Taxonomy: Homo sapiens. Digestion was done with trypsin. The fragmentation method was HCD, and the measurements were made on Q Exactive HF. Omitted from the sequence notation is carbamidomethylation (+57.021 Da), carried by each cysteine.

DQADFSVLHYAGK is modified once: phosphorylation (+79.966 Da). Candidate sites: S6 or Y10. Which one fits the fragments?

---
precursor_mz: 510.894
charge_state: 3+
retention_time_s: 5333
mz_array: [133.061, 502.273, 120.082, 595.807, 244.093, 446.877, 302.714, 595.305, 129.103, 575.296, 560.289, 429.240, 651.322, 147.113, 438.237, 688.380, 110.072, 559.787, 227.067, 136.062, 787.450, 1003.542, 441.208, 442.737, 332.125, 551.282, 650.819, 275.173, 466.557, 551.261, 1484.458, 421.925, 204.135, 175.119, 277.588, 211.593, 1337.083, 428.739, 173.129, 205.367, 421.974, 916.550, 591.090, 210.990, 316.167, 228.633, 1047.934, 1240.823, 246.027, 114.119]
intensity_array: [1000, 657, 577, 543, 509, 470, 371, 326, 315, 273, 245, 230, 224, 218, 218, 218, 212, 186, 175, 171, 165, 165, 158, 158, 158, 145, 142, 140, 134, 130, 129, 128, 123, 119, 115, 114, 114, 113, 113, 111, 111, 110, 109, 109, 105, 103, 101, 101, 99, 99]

y4 at 438.237, y5 at 575.296 and y6 at 688.380 will fit S6 but will not fit Y10. S6 carries the modification: DQADFS(+79.97)VLHYAGK.

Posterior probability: 99%
Ions assigned: y1 = 147.113 | y2 = 204.135 | y3 = 275.173 | y4 = 438.237 | y5 = 575.296 | y6 = 688.380 | y7 = 787.450 | y9++ = 551.261 | b2 = 244.093 | y1-H2O = 129.103 | y8-H3PO4++ = 428.739 | y9-H3PO4 = 1003.542 | y9-H3PO4++ = 502.273 | y10-H3PO4++ = 559.787 | y11-H3PO4++ = 595.305 | b2-NH3 = 227.067 | imm(H) = 110.072 | imm(F) = 120.082 | y10-H3PO4++ isotope = 560.289